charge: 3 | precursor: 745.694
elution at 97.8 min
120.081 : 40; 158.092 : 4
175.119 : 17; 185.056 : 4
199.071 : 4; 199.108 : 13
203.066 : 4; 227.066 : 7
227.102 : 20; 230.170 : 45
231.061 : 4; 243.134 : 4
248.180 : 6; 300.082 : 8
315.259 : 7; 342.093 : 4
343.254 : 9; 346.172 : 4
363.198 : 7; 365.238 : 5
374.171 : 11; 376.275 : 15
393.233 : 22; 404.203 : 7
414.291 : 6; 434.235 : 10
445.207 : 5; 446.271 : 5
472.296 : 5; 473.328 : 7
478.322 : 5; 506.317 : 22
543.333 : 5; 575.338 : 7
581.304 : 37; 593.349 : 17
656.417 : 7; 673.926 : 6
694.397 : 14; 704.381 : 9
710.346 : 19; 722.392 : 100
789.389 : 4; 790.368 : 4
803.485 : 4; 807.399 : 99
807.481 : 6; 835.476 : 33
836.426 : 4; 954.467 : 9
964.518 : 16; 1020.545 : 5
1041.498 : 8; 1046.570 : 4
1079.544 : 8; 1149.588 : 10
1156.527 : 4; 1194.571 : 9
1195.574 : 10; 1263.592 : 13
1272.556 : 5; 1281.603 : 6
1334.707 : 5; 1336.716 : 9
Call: [+229.1629]-YISEIEDDSFPEFASTR
Estimated confidence: 0.99
Modified residues: a TMT 6/10/11-plex tag on the N-terminus
Elemental formula: C97[13C]4H148N21[15N]O35
Calculated monoisotopic mass: 2234.0582 Da
Intensity explained: 83%
Bonds covered: 15 of 16
Organism: Drosophila melanogaster
Order taken from the database: S15-T16
Peak labels:
* 722.392 = b4
* 807.399 = y7
* 230.170 = intact tag
* 120.081 = immonium F
* 581.304 = y5
* 835.476 = b5
* 393.233 = b1
* 506.317 = b2
* 227.102 = PE internal
* 710.346 = y6
* 593.349 = b3
* 175.119 = y1
* 964.518 = b6
* 694.397 = a4
* 199.108 = PE-CO internal
* 1263.592 = b9-H2O
* 374.171 = FPE internal
* 434.235 = y4
* 1195.574 = b8 M+1
* 1194.571 = b8
* 954.467 = y8
* 704.381 = b4-H2O
* 1079.544 = b7
* 1041.498 = y9
* 575.338 = b3-H2O
* 404.203 = y7²⁺
* 363.198 = y3
* 1281.603 = b9
* 807.481 = a5
* 478.322 = a2
* 365.238 = a1
* 445.207 = PEFA internal
* 789.389 = y7-H2O
* 243.134 = EI internal
* 346.172 = y3-NH3
* 158.092 = y1-NH3
* 1156.527 = y10
* 185.056 = DS-H2O internal
* 231.061 = DD internal
* 790.368 = y7-NH3
* 203.066 = DS internal

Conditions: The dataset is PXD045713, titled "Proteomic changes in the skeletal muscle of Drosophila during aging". Sample from Drosophila melanogaster. Conditions of this sample: run type: fraction series; strain: w1118; material: thorax (skeletal muscle), male; mixed conditions: age 1 week and 8 weeks; fraction: 6. The digestion used trypsin. The fragmentation method was HCD, and the measurements were made on Orbitrap Fusion.